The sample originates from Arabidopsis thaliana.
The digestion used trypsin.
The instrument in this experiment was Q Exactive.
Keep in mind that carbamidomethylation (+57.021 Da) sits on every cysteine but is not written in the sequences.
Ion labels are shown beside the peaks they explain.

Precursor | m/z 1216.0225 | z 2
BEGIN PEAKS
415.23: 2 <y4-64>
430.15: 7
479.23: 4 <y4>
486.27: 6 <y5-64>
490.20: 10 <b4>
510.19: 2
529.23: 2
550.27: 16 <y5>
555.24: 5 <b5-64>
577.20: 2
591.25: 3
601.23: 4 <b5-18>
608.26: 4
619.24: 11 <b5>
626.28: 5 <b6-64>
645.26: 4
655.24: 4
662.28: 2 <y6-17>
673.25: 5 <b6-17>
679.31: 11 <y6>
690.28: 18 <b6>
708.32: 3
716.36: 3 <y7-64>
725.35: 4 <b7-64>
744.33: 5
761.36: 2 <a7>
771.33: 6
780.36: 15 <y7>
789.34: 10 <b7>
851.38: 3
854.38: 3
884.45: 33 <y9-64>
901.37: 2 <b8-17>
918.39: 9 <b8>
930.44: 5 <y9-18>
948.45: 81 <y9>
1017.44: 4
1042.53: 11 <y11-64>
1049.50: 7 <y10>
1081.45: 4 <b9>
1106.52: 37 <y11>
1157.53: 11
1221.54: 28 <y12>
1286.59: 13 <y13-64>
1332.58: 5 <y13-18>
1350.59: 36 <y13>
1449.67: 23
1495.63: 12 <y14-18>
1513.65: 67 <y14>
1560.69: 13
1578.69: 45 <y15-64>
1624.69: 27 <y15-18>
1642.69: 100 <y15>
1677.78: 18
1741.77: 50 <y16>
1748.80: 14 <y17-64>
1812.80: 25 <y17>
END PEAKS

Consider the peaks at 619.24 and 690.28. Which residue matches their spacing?
It works out to 71.04, which fits alanine (A) (residue mass 71.04).

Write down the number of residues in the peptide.
22 residues in total.

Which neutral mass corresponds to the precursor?
The calculation (m/z − 1.00728) × 2 returns 2430.030 Da.

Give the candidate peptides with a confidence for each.
M[+15.9949]LNDEAVEYEDGTPATEAQM[+15.9949]GK (0.99)